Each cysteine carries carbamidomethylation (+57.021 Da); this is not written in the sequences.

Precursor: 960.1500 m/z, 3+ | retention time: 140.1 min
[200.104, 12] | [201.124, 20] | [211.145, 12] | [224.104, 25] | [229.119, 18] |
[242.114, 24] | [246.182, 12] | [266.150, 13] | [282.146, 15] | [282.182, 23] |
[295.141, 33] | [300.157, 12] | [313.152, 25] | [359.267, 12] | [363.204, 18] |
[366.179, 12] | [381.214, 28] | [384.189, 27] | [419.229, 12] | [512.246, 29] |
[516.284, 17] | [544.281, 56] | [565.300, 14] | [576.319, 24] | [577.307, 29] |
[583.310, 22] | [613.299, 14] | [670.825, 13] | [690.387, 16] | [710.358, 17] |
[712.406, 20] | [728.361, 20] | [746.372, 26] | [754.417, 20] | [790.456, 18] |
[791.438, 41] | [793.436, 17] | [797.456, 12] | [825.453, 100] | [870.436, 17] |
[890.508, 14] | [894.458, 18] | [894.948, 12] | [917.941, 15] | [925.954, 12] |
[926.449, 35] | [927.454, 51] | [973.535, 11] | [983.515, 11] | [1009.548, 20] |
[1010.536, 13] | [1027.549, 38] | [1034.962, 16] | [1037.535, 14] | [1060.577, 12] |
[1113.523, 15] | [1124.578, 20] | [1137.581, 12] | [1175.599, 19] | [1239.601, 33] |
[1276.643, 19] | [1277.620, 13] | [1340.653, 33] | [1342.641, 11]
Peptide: unidentified
Observed mass: 2877.428 Da

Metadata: Proteins were cut into peptides with trypsin. The spectra come from Q Exactive HF, and fragmentation was by HCD.